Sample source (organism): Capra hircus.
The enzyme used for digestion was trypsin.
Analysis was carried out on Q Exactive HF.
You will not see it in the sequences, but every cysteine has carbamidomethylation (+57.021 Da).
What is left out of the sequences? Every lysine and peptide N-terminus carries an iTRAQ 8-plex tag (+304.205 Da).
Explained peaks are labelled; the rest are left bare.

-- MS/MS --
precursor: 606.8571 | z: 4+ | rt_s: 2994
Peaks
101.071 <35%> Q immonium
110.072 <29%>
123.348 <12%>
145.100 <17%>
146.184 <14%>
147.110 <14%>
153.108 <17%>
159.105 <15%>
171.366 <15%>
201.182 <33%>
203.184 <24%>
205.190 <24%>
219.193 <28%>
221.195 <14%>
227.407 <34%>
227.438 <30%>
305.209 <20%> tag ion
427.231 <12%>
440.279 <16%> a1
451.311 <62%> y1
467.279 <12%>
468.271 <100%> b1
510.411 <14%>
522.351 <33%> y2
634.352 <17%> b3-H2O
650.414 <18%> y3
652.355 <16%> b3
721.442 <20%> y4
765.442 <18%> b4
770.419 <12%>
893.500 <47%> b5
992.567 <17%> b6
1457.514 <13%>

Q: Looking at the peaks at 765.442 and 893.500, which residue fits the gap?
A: The gap is 128.058, which matches glutamine (Q), residue mass 128.059.

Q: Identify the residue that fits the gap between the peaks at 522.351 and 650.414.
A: The gap amounts to 128.063; the matching residue is glutamine (Q) at residue mass 128.059.

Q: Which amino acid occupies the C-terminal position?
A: Lysine (K)

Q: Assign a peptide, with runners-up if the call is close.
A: YPSLQVIGGNVVTAAQAK
Certainty: 0.99

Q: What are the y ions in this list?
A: y1, y2, y3 and y4.

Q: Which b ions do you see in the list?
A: b1, b3, b4, b5 and b6.

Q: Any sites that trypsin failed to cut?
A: Zero.

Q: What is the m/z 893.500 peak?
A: m/z: 893.500 | Ion: b5 | Description: the first 5 residues (YPSLQ), charge 1+